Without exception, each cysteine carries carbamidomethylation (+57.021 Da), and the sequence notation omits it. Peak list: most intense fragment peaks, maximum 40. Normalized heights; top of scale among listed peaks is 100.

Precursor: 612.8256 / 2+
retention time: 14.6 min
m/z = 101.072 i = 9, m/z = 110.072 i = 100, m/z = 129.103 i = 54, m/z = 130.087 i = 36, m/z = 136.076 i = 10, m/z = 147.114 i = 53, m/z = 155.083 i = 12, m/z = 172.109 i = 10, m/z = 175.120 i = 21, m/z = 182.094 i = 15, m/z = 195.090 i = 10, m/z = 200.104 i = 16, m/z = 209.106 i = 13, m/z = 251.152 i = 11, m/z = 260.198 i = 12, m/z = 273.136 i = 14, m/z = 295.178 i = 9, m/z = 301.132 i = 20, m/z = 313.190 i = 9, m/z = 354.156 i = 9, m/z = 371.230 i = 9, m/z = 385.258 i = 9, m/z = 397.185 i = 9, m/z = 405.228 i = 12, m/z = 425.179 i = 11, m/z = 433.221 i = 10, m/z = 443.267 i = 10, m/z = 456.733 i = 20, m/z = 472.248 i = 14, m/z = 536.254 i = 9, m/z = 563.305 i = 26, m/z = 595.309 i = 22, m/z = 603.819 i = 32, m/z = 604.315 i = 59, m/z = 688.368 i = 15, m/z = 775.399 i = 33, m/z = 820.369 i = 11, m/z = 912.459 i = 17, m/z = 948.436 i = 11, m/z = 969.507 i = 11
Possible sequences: {"QALHSGQN[+0.9840]QLK": "50%", "QALHSGQ[+0.9840]NQLK": "40%", "QALHSGQNQ[+0.9840]LK": "10%"}
These differ only in where the modification sits.
Source protein: Delta-1-pyrroline-5-carboxylate synthase (ALDH18A1, P54886)
Protein positions: 139-149
Organism: Homo sapiens
Precursor neutral mass: 1223.637 Da
Peak assignments for the first candidate: 101.072 [a1], 110.072 [immonium H], 129.103 [y1-H2O], 130.087 [y1-NH3], 147.114 [y1], 172.109 [a2], 182.094 [b2-H2O], 200.104 [b2], 251.152 [internal LH], 260.198 [y2], 295.178 [b3-H2O], 313.190 [b3], 371.230 [y3-NH3], 433.221 [b4-NH3], 456.733 [y8^2], 603.819 [prec-H2O^2], 604.315 [prec-NH3^2], 688.368 [y6], 775.399 [y7], 820.369 [b8-NH3], 912.459 [y8]

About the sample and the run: Origin (species): Homo sapiens. Experimental condition: method: Q Exactive, LC-MS/MS. enzyme=trypsin. Note that fragmentation was by HCD.